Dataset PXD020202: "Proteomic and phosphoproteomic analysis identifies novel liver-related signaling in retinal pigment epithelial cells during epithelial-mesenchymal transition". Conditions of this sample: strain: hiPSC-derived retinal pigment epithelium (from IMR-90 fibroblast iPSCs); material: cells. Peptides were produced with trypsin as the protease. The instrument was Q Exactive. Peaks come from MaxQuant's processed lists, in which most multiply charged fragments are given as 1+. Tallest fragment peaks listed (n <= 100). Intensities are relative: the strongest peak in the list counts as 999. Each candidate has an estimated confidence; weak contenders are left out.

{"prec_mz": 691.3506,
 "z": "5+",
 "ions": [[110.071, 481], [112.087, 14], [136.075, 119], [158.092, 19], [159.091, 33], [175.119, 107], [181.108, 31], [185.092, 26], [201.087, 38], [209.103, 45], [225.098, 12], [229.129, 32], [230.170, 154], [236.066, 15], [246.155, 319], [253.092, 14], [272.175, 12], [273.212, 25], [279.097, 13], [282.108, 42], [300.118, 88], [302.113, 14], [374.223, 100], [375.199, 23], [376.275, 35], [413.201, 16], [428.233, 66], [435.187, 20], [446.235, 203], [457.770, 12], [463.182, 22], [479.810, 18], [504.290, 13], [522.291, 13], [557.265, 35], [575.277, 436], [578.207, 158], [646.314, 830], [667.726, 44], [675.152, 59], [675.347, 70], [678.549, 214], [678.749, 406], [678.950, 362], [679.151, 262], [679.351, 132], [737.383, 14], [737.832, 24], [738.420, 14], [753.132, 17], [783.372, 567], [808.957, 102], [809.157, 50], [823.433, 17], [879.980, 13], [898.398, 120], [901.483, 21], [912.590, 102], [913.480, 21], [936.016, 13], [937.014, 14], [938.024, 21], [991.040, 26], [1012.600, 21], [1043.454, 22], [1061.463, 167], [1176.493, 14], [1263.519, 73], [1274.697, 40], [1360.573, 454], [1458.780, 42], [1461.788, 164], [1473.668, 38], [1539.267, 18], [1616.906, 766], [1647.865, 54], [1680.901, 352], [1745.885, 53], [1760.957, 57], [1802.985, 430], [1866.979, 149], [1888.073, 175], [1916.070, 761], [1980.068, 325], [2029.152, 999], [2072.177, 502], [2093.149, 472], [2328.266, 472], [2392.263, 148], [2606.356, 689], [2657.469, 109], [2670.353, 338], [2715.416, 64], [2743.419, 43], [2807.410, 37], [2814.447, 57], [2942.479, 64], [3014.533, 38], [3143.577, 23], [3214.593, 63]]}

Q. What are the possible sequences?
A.
1. [TMT6plex]-M[Oxidation]DK[TMT6plex]EETK[TMT6plex]DWILPSDYDHAEAEAR: 0.99

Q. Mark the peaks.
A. Imm-H = 110.071, Imm-R-NH3 = 112.087, Imm-Y = 136.075, y(1)-NH3 = 158.092, Imm-W = 159.091, y(1) = 175.119, internal HA-CO = 181.108, internal PS = 185.092, internal AE = 201.087, internal HA = 209.103, internal DH-CO = 225.098, y(2)-NH3 = 229.129, whole tag = 230.170, y(2) = 246.155, internal DH = 253.092, internal DY = 279.097, internal PSD-H2O = 282.108, internal PSD = 300.118, internal DW = 302.113, y(3) = 375.199, internal LPSD = 413.201, b(2)-CH4SO = 428.233, y(4) = 446.235, internal PSDY = 463.182, y(5)-H2O = 557.265, y(5) = 575.277, internal PSDYD = 578.207, y(6) = 646.314, precursor-CH4SO(5+) = 678.549, precursor-CH4SO(5+) M+1 = 678.749, precursor-CH4SO(5+) M+2 = 678.950, precursor-CH4SO(5+) M+3 = 679.151, y(7) = 783.372, y(8) = 898.398, y(9)-H2O = 1043.454, y(9) = 1061.463, y(10) = 1176.493, y(11) = 1263.519, y(12) = 1360.573, y(13) = 1473.668, b(8)-CH4SO = 1616.906, b(8) = 1680.901, b(9)-CH4SO = 1802.985, b(9) = 1866.979, b(10)-CH4SO = 1916.070, b(10) = 1980.068, b(11)-CH4SO = 2029.152, b(11) = 2093.149, b(14)-CH4SO = 2328.266, b(14) = 2392.263, b(16)-CH4SO = 2606.356, b(16) = 2670.353, b(17)-CH4SO = 2743.419, b(17) = 2807.410, b(18)-CH4SO = 2814.447, b(20)-CH4SO = 3014.533, b(21)-CH4SO = 3143.577, b(22)-CH4SO = 3214.593

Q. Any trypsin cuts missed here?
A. Uncut after K3 and K7; total 2.